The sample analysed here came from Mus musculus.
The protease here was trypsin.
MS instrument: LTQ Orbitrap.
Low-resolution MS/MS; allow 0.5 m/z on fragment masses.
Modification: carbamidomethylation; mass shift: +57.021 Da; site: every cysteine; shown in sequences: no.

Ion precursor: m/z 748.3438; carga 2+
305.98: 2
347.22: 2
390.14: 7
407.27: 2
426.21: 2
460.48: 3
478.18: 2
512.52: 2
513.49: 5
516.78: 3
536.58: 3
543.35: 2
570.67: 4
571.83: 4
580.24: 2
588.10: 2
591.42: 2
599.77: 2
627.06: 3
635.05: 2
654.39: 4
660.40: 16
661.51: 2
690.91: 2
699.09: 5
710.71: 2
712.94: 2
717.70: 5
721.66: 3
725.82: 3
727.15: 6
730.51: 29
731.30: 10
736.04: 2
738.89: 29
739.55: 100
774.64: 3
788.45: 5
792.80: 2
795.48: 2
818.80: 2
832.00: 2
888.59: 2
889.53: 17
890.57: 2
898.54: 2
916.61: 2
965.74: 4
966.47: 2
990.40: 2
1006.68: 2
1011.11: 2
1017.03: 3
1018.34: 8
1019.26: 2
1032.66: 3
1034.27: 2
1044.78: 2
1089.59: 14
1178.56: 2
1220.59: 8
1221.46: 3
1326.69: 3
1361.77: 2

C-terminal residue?
That is lysine (K).

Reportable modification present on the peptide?
Yes - a heavy SILAC label on K13.

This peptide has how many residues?
Number of residues: 13.

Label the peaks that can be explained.
660.40 = y6, 788.45 = y7, 889.53 = y8, 1089.59 = y10, 1220.59 = y11, 407.27 = b3, 478.18 = b4, 390.14 = b3-17, 1326.69 = b12-17, 739.55 = prec-18^2+, 661.51 = y6 M+1, 890.57 = y8 M+1, 1221.46 = y11 M+1

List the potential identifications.
#1 QFMAETQFSSGEK[Label:13C(6)] [secure, 99%]

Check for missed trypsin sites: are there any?
No, none.